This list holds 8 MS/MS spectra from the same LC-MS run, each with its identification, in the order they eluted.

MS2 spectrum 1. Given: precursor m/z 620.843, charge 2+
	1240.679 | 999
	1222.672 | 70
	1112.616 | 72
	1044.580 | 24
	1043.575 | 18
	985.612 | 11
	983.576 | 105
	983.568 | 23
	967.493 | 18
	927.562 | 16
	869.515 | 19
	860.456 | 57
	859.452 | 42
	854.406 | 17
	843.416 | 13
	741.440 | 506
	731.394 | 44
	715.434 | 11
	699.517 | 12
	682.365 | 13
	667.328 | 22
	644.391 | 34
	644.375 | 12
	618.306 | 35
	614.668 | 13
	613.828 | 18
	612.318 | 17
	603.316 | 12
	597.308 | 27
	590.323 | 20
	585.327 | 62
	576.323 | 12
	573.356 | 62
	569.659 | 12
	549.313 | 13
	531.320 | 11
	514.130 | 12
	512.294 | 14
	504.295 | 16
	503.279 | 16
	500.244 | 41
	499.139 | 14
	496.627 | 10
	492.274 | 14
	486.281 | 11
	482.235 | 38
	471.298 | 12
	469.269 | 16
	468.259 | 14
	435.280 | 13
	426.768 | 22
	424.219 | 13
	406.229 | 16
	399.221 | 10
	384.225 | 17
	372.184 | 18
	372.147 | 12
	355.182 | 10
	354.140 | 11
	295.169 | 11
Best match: AGEGGKPAWLVR
Probability correct: 99%
Other possibilities: -
Chemical formula: C56H89N17O15 | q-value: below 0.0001
Assignments:
	1240.679 | 999 "precursor"
	1222.672 | 70 "none"
	1112.616 | 72 "y10"
	1044.580 | 24 "none"
	1043.575 | 18 "none"
	985.612 | 11 "none"
	983.576 | 105 "y9"
	983.568 | 23 "none"
	967.493 | 18 "b10"
	927.562 | 16 "none"
	869.515 | 19 "none"
	860.456 | 57 "none"
	859.452 | 42 "none"
	854.406 | 17 "b9"
	843.416 | 13 "none"
	741.440 | 506 "y6"
	731.394 | 44 "none"
	715.434 | 11 "none"
	699.517 | 12 "none"
	682.365 | 13 "none"
	667.328 | 22 "none"
	644.391 | 34 "y5"
	644.375 | 12 "none"
	618.306 | 35 "none"
	614.668 | 13 "none"
	613.828 | 18 "none"
	612.318 | 17 "none"
	603.316 | 12 "none"
	597.308 | 27 "b7"
	590.323 | 20 "none"
	585.327 | 62 "y11(2+)"
	576.323 | 12 "y11-18(2+)"
	573.356 | 62 "y4"
	569.659 | 12 "none"
	549.313 | 13 "none"
	531.320 | 11 "none"
	514.130 | 12 "none"
	512.294 | 14 "none"
	504.295 | 16 "none"
	503.279 | 16 "none"
	500.244 | 41 "b6"
	499.139 | 14 "none"
	496.627 | 10 "none"
	492.274 | 14 "none"
	486.281 | 11 "none"
	482.235 | 38 "b6-18"
	471.298 | 12 "none"
	469.269 | 16 "none"
	468.259 | 14 "internal-PAWL"
	435.280 | 13 "none"
	426.768 | 22 "none"
	424.219 | 13 "none"
	406.229 | 16 "none"
	399.221 | 10 "none"
	384.225 | 17 "none"
	372.184 | 18 "internal-EGGK"
	372.147 | 12 "b5"
	355.182 | 10 "none"
	354.140 | 11 "b5-18"
	295.169 | 11 "none"

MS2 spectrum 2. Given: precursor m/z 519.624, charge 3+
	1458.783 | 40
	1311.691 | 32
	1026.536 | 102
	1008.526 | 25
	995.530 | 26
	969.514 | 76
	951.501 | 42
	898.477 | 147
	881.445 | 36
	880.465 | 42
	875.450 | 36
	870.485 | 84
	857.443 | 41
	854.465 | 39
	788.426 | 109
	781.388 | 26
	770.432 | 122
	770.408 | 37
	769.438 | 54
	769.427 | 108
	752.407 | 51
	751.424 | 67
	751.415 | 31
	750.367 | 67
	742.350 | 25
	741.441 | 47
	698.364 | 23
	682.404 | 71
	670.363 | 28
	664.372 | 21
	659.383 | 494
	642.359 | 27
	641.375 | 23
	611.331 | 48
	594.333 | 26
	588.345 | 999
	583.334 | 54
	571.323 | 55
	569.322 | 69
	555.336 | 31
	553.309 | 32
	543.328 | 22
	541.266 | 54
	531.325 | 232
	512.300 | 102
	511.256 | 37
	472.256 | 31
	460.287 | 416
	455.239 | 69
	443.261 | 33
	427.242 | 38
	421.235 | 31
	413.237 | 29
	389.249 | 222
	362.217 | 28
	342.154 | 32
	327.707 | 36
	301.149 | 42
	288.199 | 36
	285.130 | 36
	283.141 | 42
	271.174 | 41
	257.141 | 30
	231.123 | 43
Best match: VKHFGLSEAGAATIR
Probability correct: 99%
Other possibilities: -
Chemical formula: C69H113N21O20 | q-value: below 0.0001
Assignments:
	1458.783 | 40 "none"
	1311.691 | 32 "y13-18"
	1026.536 | 102 "b10"
	1008.526 | 25 "b10-18"
	995.530 | 26 "none"
	969.514 | 76 "b9"
	951.501 | 42 "b9-18"
	898.477 | 147 "b8"
	881.445 | 36 "b8-17"
	880.465 | 42 "b8-18"
	875.450 | 36 "y9"
	870.485 | 84 "a8"
	857.443 | 41 "y9-18"
	854.465 | 39 "none"
	788.426 | 109 "y8"
	781.388 | 26 "none"
	770.432 | 122 "none"
	770.408 | 37 "y8-18"
	769.438 | 54 "b7"
	769.427 | 108 "none"
	752.407 | 51 "b7-17"
	751.424 | 67 "b7-18"
	751.415 | 31 "none"
	750.367 | 67 "none"
	742.350 | 25 "none"
	741.441 | 47 "a7"
	698.364 | 23 "none"
	682.404 | 71 "b6"
	670.363 | 28 "none"
	664.372 | 21 "none"
	659.383 | 494 "y7"
	642.359 | 27 "y7-17"
	641.375 | 23 "y7-18"
	611.331 | 48 "none"
	594.333 | 26 "none"
	588.345 | 999 "y6"
	583.334 | 54 "none"
	571.323 | 55 "y6-17"
	569.322 | 69 "b5"
	555.336 | 31 "none"
	553.309 | 32 "none"
	543.328 | 22 "none"
	541.266 | 54 "none"
	531.325 | 232 "y5"
	512.300 | 102 "b4"
	511.256 | 37 "none"
	472.256 | 31 "none"
	460.287 | 416 "y4"
	455.239 | 69 "internal-HFGL"
	443.261 | 33 "y4-17"
	427.242 | 38 "none"
	421.235 | 31 "none"
	413.237 | 29 "none"
	389.249 | 222 "y3"
	362.217 | 28 "none"
	342.154 | 32 "internal-HFG"
	327.707 | 36 "none"
	301.149 | 42 "internal-GAAT"
	288.199 | 36 "none"
	285.130 | 36 "none"
	283.141 | 42 "none"
	271.174 | 41 "y2-17"
	257.141 | 30 "none"
	231.123 | 43 "none"

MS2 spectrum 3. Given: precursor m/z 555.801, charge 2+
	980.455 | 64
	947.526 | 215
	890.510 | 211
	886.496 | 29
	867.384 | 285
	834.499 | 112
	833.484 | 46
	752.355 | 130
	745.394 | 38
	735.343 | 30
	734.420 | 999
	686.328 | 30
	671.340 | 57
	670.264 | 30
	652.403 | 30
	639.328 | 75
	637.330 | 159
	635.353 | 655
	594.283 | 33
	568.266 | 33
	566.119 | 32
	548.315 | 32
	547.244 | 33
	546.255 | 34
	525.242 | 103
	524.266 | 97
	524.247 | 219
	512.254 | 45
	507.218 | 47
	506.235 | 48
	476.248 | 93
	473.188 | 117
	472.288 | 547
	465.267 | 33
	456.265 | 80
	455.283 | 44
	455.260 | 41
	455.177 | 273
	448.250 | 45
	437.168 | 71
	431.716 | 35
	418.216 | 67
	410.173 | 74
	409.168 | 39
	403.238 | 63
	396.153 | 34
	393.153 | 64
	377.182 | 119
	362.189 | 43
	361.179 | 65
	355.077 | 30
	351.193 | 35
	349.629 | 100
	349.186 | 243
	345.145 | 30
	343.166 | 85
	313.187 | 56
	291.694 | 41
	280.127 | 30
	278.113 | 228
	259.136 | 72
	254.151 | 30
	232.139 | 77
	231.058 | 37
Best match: YGGVVYPVTR
Probability correct: 99%
Other possibilities: -
Chemical formula: C52H79N13O14 | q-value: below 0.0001
Assignments:
	980.455 | 64 "none"
	947.526 | 215 "y9"
	890.510 | 211 "y8"
	886.496 | 29 "none"
	867.384 | 285 "none"
	834.499 | 112 "none"
	833.484 | 46 "y7"
	752.355 | 130 "none"
	745.394 | 38 "none"
	735.343 | 30 "none"
	734.420 | 999 "y6"
	686.328 | 30 "none"
	671.340 | 57 "none"
	670.264 | 30 "none"
	652.403 | 30 "none"
	639.328 | 75 "none"
	637.330 | 159 "none"
	635.353 | 655 "y5"
	594.283 | 33 "none"
	568.266 | 33 "none"
	566.119 | 32 "none"
	548.315 | 32 "none"
	547.244 | 33 "none"
	546.255 | 34 "none"
	525.242 | 103 "none"
	524.266 | 97 "none"
	524.247 | 219 "none"
	512.254 | 45 "none"
	507.218 | 47 "none"
	506.235 | 48 "none"
	476.248 | 93 "b5"
	473.188 | 117 "none"
	472.288 | 547 "y4"
	465.267 | 33 "y9-18(2+)"
	456.265 | 80 "none"
	455.283 | 44 "none"
	455.260 | 41 "y4-17"
	455.177 | 273 "none"
	448.250 | 45 "none"
	437.168 | 71 "none"
	431.716 | 35 "none"
	418.216 | 67 "none"
	410.173 | 74 "none"
	409.168 | 39 "none"
	403.238 | 63 "none"
	396.153 | 34 "none"
	393.153 | 64 "none"
	377.182 | 119 "b4"
	362.189 | 43 "none"
	361.179 | 65 "none"
	355.077 | 30 "none"
	351.193 | 35 "none"
	349.629 | 100 "none"
	349.186 | 243 "a4"
	345.145 | 30 "none"
	343.166 | 85 "none"
	313.187 | 56 "internal-GGVV"
	291.694 | 41 "none"
	280.127 | 30 "none"
	278.113 | 228 "b3"
	259.136 | 72 "none"
	254.151 | 30 "none"
	232.139 | 77 "none"
	231.058 | 37 "none"

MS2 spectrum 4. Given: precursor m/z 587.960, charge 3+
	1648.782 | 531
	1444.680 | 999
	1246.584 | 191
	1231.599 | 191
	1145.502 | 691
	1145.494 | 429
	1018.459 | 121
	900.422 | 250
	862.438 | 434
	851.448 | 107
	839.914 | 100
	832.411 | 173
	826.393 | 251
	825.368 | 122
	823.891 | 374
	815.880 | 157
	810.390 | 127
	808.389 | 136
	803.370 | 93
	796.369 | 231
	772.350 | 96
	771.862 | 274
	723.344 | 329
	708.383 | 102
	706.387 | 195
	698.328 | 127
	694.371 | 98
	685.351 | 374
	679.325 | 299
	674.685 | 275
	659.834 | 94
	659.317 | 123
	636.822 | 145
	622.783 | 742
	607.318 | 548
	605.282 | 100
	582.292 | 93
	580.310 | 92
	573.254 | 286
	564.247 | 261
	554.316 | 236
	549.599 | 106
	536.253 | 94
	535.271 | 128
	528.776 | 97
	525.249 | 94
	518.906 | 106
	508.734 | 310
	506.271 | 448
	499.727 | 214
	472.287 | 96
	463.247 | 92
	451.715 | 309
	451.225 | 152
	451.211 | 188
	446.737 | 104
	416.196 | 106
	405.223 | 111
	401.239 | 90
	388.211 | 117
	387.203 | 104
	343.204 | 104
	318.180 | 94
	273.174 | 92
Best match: LGFSLVEDTDMGHGKR
Probability correct: 99%
Other possibilities: -
Chemical formula: C75H120N22O25S | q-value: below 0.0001
Assignments:
	1648.782 | 531 "y15"
	1444.680 | 999 "y13"
	1246.584 | 191 "none"
	1231.599 | 191 "none"
	1145.502 | 691 "y10"
	1145.494 | 429 "none"
	1018.459 | 121 "none"
	900.422 | 250 "none"
	862.438 | 434 "none"
	851.448 | 107 "none"
	839.914 | 100 "none"
	832.411 | 173 "none"
	826.393 | 251 "none"
	825.368 | 122 "none"
	823.891 | 374 "none"
	815.880 | 157 "y15-18(2+)"
	810.390 | 127 "none"
	808.389 | 136 "none"
	803.370 | 93 "none"
	796.369 | 231 "y14(2+)"
	772.350 | 96 "none"
	771.862 | 274 "none"
	723.344 | 329 "none"
	708.383 | 102 "none"
	706.387 | 195 "none"
	698.328 | 127 "none"
	694.371 | 98 "none"
	685.351 | 374 "y6"
	679.325 | 299 "y12(2+)"
	674.685 | 275 "none"
	659.834 | 94 "none"
	659.317 | 123 "none"
	636.822 | 145 "none"
	622.783 | 742 "y11(2+)"
	607.318 | 548 "none"
	605.282 | 100 "none"
	582.292 | 93 "precursor-17(3+)"
	580.310 | 92 "none"
	573.254 | 286 "y10(2+)"
	564.247 | 261 "y10-18(2+)"
	554.316 | 236 "y5"
	549.599 | 106 "none"
	536.253 | 94 "none"
	535.271 | 128 "none"
	528.776 | 97 "none"
	525.249 | 94 "none"
	518.906 | 106 "none"
	508.734 | 310 "y9(2+)"
	506.271 | 448 "none"
	499.727 | 214 "y9-18(2+)"
	472.287 | 96 "none"
	463.247 | 92 "none"
	451.715 | 309 "none"
	451.225 | 152 "y8(2+)"
	451.211 | 188 "none"
	446.737 | 104 "none"
	416.196 | 106 "none"
	405.223 | 111 "none"
	401.239 | 90 "none"
	388.211 | 117 "none"
	387.203 | 104 "b4-18"
	343.204 | 104 "y3-17"
	318.180 | 94 "b3"
	273.174 | 92 "none"

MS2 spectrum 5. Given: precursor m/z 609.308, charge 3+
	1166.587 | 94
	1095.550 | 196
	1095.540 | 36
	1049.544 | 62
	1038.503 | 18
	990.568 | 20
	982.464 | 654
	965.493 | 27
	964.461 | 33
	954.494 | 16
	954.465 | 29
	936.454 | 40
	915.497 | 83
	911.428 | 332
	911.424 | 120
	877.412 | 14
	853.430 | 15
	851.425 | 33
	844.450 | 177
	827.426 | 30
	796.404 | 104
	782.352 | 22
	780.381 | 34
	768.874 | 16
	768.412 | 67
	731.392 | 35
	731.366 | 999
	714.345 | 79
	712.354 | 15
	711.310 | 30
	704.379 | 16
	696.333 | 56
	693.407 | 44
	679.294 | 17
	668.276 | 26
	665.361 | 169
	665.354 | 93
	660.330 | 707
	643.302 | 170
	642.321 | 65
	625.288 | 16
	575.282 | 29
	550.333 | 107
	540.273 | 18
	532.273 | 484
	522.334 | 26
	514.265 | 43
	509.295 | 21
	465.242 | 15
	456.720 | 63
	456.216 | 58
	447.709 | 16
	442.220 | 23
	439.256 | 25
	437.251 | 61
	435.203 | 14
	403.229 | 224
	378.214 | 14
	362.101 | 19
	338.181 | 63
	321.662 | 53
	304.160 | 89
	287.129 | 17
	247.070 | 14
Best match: SLHVLDMDALAQEVER
Probability correct: 99%
Other possibilities: -
Chemical formula: C77H128N22O27S | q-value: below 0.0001
Assignments:
	1166.587 | 94 "b11"
	1095.550 | 196 "b10"
	1095.540 | 36 "none"
	1049.544 | 62 "none"
	1038.503 | 18 "none"
	990.568 | 20 "none"
	982.464 | 654 "b9"
	965.493 | 27 "none"
	964.461 | 33 "b9-18"
	954.494 | 16 "none"
	954.465 | 29 "a9"
	936.454 | 40 "none"
	915.497 | 83 "y8"
	911.428 | 332 "b8"
	911.424 | 120 "none"
	877.412 | 14 "none"
	853.430 | 15 "none"
	851.425 | 33 "none"
	844.450 | 177 "y7"
	827.426 | 30 "y7-17"
	796.404 | 104 "b7"
	782.352 | 22 "none"
	780.381 | 34 "none"
	768.874 | 16 "none"
	768.412 | 67 "none"
	731.392 | 35 "none"
	731.366 | 999 "y6"
	714.345 | 79 "y6-17"
	712.354 | 15 "b13(2+)"
	711.310 | 30 "none"
	704.379 | 16 "none"
	696.333 | 56 "none"
	693.407 | 44 "none"
	679.294 | 17 "none"
	668.276 | 26 "none"
	665.361 | 169 "b6"
	665.354 | 93 "none"
	660.330 | 707 "y5"
	643.302 | 170 "y5-17"
	642.321 | 65 "y5-18"
	625.288 | 16 "none"
	575.282 | 29 "none"
	550.333 | 107 "b5"
	540.273 | 18 "none"
	532.273 | 484 "y4"
	522.334 | 26 "none"
	514.265 | 43 "y4-18"
	509.295 | 21 "none"
	465.242 | 15 "internal-HVLD"
	456.720 | 63 "b8(2+) iso1"
	456.216 | 58 "b8(2+)"
	447.709 | 16 "none"
	442.220 | 23 "none"
	439.256 | 25 "none"
	437.251 | 61 "b4"
	435.203 | 14 "none"
	403.229 | 224 "y3"
	378.214 | 14 "none"
	362.101 | 19 "internal-DMD"
	338.181 | 63 "b3"
	321.662 | 53 "y5-18(2+)"
	304.160 | 89 "y2"
	287.129 | 17 "none"
	247.070 | 14 "none"

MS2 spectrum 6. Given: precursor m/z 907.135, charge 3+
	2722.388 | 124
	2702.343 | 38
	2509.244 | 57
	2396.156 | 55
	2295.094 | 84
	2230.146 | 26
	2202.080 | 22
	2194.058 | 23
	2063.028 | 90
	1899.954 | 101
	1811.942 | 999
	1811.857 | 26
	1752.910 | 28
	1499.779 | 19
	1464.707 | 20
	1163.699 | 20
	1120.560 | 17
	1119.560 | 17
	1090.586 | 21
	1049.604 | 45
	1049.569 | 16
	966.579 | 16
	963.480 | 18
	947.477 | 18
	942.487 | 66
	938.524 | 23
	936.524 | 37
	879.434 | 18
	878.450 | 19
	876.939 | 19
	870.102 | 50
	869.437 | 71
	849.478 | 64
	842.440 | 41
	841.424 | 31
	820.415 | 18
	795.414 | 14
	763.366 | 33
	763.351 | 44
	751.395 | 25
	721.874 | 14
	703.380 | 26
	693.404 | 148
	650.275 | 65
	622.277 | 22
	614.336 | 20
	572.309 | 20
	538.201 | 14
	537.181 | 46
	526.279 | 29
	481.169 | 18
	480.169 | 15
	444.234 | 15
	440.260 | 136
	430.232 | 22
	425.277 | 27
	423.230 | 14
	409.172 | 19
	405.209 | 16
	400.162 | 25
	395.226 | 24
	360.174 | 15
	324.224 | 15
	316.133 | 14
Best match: IPLTTMYGATETQGITVTHWITER
Probability correct: 90%
Other possibilities: -
Chemical formula: C121H191N31O38S | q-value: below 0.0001
Assignments:
	2722.388 | 124 "none"
	2702.343 | 38 "none"
	2509.244 | 57 "y22"
	2396.156 | 55 "y21"
	2295.094 | 84 "y20"
	2230.146 | 26 "none"
	2202.080 | 22 "b20"
	2194.058 | 23 "y19"
	2063.028 | 90 "y18"
	1899.954 | 101 "y17"
	1811.942 | 999 "none"
	1811.857 | 26 "none"
	1752.910 | 28 "none"
	1499.779 | 19 "none"
	1464.707 | 20 "b14"
	1163.699 | 20 "none"
	1120.560 | 17 "none"
	1119.560 | 17 "none"
	1090.586 | 21 "none"
	1049.604 | 45 "none"
	1049.569 | 16 "none"
	966.579 | 16 "none"
	963.480 | 18 "none"
	947.477 | 18 "none"
	942.487 | 66 "y7"
	938.524 | 23 "none"
	936.524 | 37 "none"
	879.434 | 18 "none"
	878.450 | 19 "none"
	876.939 | 19 "none"
	870.102 | 50 "none"
	869.437 | 71 "y23(3+)"
	849.478 | 64 "none"
	842.440 | 41 "none"
	841.424 | 31 "y6"
	820.415 | 18 "b7"
	795.414 | 14 "none"
	763.366 | 33 "none"
	763.351 | 44 "none"
	751.395 | 25 "none"
	721.874 | 14 "none"
	703.380 | 26 "none"
	693.404 | 148 "none"
	650.275 | 65 "none"
	622.277 | 22 "none"
	614.336 | 20 "none"
	572.309 | 20 "none"
	538.201 | 14 "none"
	537.181 | 46 "none"
	526.279 | 29 "none"
	481.169 | 18 "none"
	480.169 | 15 "none"
	444.234 | 15 "none"
	440.260 | 136 "none"
	430.232 | 22 "none"
	425.277 | 27 "b4"
	423.230 | 14 "none"
	409.172 | 19 "none"
	405.209 | 16 "y3"
	400.162 | 25 "none"
	395.226 | 24 "none"
	360.174 | 15 "none"
	324.224 | 15 "b3"
	316.133 | 14 "none"

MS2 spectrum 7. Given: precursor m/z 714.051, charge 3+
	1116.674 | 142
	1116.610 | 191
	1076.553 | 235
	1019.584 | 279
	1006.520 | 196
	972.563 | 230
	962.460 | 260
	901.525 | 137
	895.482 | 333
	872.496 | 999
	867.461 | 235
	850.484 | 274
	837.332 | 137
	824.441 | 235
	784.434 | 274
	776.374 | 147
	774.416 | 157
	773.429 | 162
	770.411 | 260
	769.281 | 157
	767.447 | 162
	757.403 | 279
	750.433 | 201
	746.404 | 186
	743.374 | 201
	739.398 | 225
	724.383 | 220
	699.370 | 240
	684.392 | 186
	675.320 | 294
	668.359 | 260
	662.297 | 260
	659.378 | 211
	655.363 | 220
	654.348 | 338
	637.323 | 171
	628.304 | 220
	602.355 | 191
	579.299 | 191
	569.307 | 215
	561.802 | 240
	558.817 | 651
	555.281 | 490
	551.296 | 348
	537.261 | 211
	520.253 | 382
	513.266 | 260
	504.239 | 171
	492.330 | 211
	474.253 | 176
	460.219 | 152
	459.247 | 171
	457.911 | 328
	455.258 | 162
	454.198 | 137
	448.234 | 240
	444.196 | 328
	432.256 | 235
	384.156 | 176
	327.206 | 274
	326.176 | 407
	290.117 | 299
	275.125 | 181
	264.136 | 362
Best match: NPETLVIGAEPFVNGVASAVR
Probability correct: 99%
Other possibilities: -
Chemical formula: C95H154N26O30 | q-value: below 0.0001
Assignments:
	1116.674 | 142 "none"
	1116.610 | 191 "y11"
	1076.553 | 235 "none"
	1019.584 | 279 "none"
	1006.520 | 196 "b10-18"
	972.563 | 230 "none"
	962.460 | 260 "none"
	901.525 | 137 "none"
	895.482 | 333 "b9"
	872.496 | 999 "y9"
	867.461 | 235 "none"
	850.484 | 274 "none"
	837.332 | 137 "none"
	824.441 | 235 "b8"
	784.434 | 274 "y16-18(2+)"
	776.374 | 147 "none"
	774.416 | 157 "none"
	773.429 | 162 "y8"
	770.411 | 260 "none"
	769.281 | 157 "none"
	767.447 | 162 "none"
	757.403 | 279 "none"
	750.433 | 201 "none"
	746.404 | 186 "none"
	743.374 | 201 "none"
	739.398 | 225 "none"
	724.383 | 220 "none"
	699.370 | 240 "none"
	684.392 | 186 "none"
	675.320 | 294 "none"
	668.359 | 260 "none"
	662.297 | 260 "none"
	659.378 | 211 "y7"
	655.363 | 220 "none"
	654.348 | 338 "b6"
	637.323 | 171 "b6-17"
	628.304 | 220 "none"
	602.355 | 191 "y6"
	579.299 | 191 "none"
	569.307 | 215 "none"
	561.802 | 240 "none"
	558.817 | 651 "y11(2+)"
	555.281 | 490 "b5"
	551.296 | 348 "none"
	537.261 | 211 "b5-18"
	520.253 | 382 "none"
	513.266 | 260 "none"
	504.239 | 171 "none"
	492.330 | 211 "none"
	474.253 | 176 "none"
	460.219 | 152 "none"
	459.247 | 171 "none"
	457.911 | 328 "none"
	455.258 | 162 "none"
	454.198 | 137 "none"
	448.234 | 240 "none"
	444.196 | 328 "none"
	432.256 | 235 "y4"
	384.156 | 176 "none"
	327.206 | 274 "none"
	326.176 | 407 "none"
	290.117 | 299 "none"
	275.125 | 181 "none"
	264.136 | 362 "none"

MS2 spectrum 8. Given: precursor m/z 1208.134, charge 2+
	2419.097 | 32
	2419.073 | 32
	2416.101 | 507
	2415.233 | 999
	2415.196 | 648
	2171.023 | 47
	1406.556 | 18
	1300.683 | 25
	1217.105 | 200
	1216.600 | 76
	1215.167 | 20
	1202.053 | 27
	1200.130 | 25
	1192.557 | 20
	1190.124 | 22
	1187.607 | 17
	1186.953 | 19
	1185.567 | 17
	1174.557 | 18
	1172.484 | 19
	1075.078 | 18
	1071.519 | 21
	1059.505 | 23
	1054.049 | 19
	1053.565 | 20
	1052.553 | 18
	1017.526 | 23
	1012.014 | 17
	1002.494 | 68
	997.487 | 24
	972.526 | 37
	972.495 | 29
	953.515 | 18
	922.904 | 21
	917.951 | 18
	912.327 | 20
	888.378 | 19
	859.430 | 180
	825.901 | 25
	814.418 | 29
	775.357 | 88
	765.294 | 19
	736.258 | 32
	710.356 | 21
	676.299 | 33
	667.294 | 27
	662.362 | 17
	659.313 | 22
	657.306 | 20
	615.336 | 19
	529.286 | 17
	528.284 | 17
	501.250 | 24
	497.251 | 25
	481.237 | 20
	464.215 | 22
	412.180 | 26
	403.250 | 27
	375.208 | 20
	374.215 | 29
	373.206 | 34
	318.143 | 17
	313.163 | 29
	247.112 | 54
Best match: DPVYSNVQVILNTLPNFGAPEK
Probability correct: 90%
Other possibilities: -
Chemical formula: C110H171N27O34 | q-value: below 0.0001
Assignments:
	2419.097 | 32 "none"
	2419.073 | 32 "none"
	2416.101 | 507 "none"
	2415.233 | 999 "none"
	2415.196 | 648 "none"
	2171.023 | 47 "none"
	1406.556 | 18 "none"
	1300.683 | 25 "y12"
	1217.105 | 200 "none"
	1216.600 | 76 "none"
	1215.167 | 20 "none"
	1202.053 | 27 "none"
	1200.130 | 25 "none"
	1192.557 | 20 "none"
	1190.124 | 22 "none"
	1187.607 | 17 "y11"
	1186.953 | 19 "none"
	1185.567 | 17 "none"
	1174.557 | 18 "none"
	1172.484 | 19 "none"
	1075.078 | 18 "none"
	1071.519 | 21 "none"
	1059.505 | 23 "none"
	1054.049 | 19 "none"
	1053.565 | 20 "none"
	1052.553 | 18 "y19(2+)"
	1017.526 | 23 "none"
	1012.014 | 17 "none"
	1002.494 | 68 "b9"
	997.487 | 24 "none"
	972.526 | 37 "y9"
	972.495 | 29 "none"
	953.515 | 18 "none"
	922.904 | 21 "none"
	917.951 | 18 "none"
	912.327 | 20 "none"
	888.378 | 19 "none"
	859.430 | 180 "y8"
	825.901 | 25 "none"
	814.418 | 29 "none"
	775.357 | 88 "b7"
	765.294 | 19 "none"
	736.258 | 32 "none"
	710.356 | 21 "none"
	676.299 | 33 "b6"
	667.294 | 27 "none"
	662.362 | 17 "none"
	659.313 | 22 "none"
	657.306 | 20 "none"
	615.336 | 19 "none"
	529.286 | 17 "none"
	528.284 | 17 "none"
	501.250 | 24 "none"
	497.251 | 25 "none"
	481.237 | 20 "none"
	464.215 | 22 "none"
	412.180 | 26 "none"
	403.250 | 27 "none"
	375.208 | 20 "none"
	374.215 | 29 "none"
	373.206 | 34 "y3"
	318.143 | 17 "none"
	313.163 | 29 "none"
	247.112 | 54 "none"

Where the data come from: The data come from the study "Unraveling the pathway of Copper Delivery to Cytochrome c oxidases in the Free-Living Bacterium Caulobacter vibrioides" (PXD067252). The sample under study is from Caulobacter vibrioides NA1000. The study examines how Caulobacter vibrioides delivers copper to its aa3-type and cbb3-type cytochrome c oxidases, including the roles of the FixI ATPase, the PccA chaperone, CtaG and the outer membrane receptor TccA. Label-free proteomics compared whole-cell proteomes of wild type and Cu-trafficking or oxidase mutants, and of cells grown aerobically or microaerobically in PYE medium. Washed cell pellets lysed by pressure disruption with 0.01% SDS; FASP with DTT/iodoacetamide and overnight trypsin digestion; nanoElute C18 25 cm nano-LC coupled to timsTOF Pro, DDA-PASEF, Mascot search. Recorded for this sample: strain: NA1000; material: whole cells. The peptides come from proteins digested with trypsin. Analysis was carried out on timsTOF Pro.